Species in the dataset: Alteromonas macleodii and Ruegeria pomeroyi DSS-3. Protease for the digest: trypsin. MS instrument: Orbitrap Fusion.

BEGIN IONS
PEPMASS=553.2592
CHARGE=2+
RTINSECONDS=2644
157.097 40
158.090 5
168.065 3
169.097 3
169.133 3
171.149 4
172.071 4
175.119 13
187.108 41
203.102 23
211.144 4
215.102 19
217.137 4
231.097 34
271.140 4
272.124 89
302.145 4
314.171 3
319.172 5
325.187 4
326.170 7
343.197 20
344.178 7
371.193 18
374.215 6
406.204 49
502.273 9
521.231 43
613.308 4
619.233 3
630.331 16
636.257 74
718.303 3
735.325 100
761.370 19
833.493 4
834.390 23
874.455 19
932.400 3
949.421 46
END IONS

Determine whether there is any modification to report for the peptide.
Negative.

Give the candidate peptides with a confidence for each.
#1 GVDVVDDSSGR [99%]

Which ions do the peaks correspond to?
mz,ion
157.10,b2
158.09,y1-NH3
175.12,y1
187.11,VD-CO internal
215.10,VD internal
272.12,b3
302.15,y3-NH3
314.17,VDV internal
319.17,y3
343.20,a4
371.19,b4
406.20,y4
521.23,y5
619.23,y6-NH3
636.26,y6
718.30,y7-NH3
735.33,y7
834.39,y8
932.40,y9-NH3
949.42,y9
Likely co-fragmented peptide: TELMQQAQR [z=2] - b2 231.10, y3 374.22, y4 502.27, y5 630.33, y6 761.37, y7 874.46